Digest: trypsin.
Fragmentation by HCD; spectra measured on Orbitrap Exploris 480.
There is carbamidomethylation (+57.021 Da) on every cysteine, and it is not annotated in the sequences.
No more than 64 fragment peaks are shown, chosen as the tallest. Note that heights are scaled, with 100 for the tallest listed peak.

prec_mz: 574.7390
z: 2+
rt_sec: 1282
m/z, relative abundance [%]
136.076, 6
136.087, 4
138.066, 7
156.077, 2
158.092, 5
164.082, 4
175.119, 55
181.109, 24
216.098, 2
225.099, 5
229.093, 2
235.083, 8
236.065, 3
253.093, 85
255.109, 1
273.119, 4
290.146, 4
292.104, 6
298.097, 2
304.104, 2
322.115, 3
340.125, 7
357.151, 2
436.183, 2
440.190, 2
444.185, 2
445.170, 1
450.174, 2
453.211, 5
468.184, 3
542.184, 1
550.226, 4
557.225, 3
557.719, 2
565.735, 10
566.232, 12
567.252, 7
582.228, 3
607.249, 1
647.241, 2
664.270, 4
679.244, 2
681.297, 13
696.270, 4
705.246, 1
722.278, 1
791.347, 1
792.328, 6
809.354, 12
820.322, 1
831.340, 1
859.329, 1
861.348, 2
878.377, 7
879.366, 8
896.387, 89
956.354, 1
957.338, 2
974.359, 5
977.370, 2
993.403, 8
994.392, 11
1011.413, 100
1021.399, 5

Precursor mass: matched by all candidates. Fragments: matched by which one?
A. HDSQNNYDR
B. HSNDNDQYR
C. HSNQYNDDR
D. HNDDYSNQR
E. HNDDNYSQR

Answer: A

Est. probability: 99%
Peaks accounted for:
* 136.076 = Imm-Y
* 158.092 = y1-NH3
* 175.119 = y1
* 216.098 = int SQ
* 225.099 = a2
* 229.093 = int NN
* 235.083 = b2-H2O
* 253.093 = b2
* 273.119 = y2-NH3
* 290.146 = y2
* 322.115 = b3-H2O
* 340.125 = b3
* 357.151 = int QNN
* 436.183 = y3-NH3
* 440.190 = a4
* 444.185 = int SQNN
* 445.170 = int DSQN
* 450.174 = b4-H2O
* 453.211 = y3
* 468.184 = b4
* 550.226 = y4-NH3
* 565.735 = prec-H2O^2+
* 566.232 = prec-NH3^2+
* 567.252 = y4
* 582.228 = b5
* 664.270 = y5-NH3
* 679.244 = b6-NH3
* 681.297 = y5
* 696.270 = b6
* 791.347 = y6-H2O
* 792.328 = y6-NH3
* 809.354 = y6
* 831.340 = a7
* 859.329 = b7
* 878.377 = y7-H2O
* 879.366 = y7-NH3
* 896.387 = y7
* 956.354 = b8-H2O
* 957.338 = b8-NH3
* 974.359 = b8
* 993.403 = y8-H2O
* 994.392 = y8-NH3
* 1011.413 = y8